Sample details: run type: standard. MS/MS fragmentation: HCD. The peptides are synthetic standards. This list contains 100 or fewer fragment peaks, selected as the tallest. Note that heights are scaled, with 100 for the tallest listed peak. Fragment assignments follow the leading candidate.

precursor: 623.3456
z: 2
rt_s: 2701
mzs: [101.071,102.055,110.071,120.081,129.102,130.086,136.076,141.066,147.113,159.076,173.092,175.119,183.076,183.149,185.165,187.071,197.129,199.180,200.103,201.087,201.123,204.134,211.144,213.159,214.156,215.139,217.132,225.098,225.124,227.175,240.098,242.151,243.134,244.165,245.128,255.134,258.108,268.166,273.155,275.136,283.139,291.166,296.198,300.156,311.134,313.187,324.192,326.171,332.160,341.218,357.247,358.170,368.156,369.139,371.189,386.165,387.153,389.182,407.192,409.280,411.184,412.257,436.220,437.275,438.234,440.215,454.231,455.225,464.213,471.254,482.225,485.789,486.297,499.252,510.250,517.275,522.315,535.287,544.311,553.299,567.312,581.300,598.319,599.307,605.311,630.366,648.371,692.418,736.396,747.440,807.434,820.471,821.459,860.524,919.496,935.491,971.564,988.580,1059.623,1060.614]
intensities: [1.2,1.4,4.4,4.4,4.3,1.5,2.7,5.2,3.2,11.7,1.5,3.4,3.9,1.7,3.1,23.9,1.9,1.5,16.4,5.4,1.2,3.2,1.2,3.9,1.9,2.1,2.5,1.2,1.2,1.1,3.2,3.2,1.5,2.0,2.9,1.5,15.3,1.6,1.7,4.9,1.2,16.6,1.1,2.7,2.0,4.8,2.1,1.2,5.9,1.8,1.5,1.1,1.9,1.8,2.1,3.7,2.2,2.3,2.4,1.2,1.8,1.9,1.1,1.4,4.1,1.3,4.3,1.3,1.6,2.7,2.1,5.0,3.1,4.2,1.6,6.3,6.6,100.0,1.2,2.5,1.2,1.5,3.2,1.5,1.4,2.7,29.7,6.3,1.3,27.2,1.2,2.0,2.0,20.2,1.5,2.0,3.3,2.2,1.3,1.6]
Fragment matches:
y1 147.11
y2 204.13
y3 291.17
y4 438.23
y5 535.29
y6 648.37
y7 747.44
y8 860.52
y9 988.58
y10 1059.62
b2 187.07
b3 258.11
b4 386.17
b5 499.25
b6 598.32
y1-H2O 129.10
y1-NH3 130.09
y3-H2O 273.16
y5-H2O 517.28
y6-H2O 630.37
y9-NH3 971.56
y9-H2O^2 485.79
b3-H2O 240.10
b4-H2O 368.16
b4-NH3 369.14
b5-NH3 482.23
a2 159.08
a4 358.17
a5 471.25
int(EA-CO) 173.09
int(EA-H2O) 183.08
int(IP-CO) 183.15
int(LV-CO) 185.17
int(AQ) 200.10
int(EA) 201.09
int(IP) 211.14
int(LV) 213.16
int(QL-CO) 214.16
int(PF-CO) 217.13
int(QL) 242.15
int(PF) 245.13
int(AQL) 313.19
int(PFS) 332.16
int(QLV) 341.22
int(PFSG) 389.18
int(AQLV) 412.26
immonium Q 101.07
immonium E 102.06
immonium F 120.08
Candidates:
* GEAQLVIPFSGK	99%
Mods: none
Intensity explained: 78%
Neutral mass: 1244.677 Da